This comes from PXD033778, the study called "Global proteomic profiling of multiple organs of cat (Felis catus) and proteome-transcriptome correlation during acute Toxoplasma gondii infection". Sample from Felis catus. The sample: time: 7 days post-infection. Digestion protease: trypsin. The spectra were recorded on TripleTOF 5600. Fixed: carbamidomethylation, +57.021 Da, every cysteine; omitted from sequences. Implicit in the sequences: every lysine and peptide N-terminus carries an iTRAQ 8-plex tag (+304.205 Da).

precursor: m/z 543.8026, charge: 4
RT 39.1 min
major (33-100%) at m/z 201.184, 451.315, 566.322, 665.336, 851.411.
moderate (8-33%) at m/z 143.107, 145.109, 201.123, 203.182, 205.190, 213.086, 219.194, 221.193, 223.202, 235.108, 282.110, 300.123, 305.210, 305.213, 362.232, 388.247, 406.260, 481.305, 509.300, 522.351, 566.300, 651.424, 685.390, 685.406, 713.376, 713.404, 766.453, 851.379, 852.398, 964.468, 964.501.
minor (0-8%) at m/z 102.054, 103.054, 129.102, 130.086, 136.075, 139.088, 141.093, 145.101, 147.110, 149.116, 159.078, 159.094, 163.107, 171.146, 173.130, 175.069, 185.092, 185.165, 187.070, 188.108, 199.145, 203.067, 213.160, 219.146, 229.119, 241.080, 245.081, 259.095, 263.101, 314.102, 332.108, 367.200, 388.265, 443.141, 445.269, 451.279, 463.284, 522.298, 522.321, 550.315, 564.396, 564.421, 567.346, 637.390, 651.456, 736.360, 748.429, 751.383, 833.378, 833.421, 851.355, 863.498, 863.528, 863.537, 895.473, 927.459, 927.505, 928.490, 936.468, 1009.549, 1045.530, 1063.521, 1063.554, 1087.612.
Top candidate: TGSDADLVVFPDSLK (very high, 99%)
Modified residues: only the fixed ones
Formula: C83[13C]14H158N22[15N]2O31
Mass error: -5.6 ppm
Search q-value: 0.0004
Residues whose order the peaks leave open: A5-D6, V9-F10
Ions assigned: y1 (451.315), y2 (564.396), y3 (651.424), y4 (766.453), y5 (863.528), b1 (406.260), b2 (463.284), b3 (550.315), b4 (665.336), b6 (851.411), b7 (964.501), b8 (1063.554), b2-H2O (445.269), b6-H2O (833.378), b8-H2O (1045.530), a3 (522.321), cleaved tag (305.213)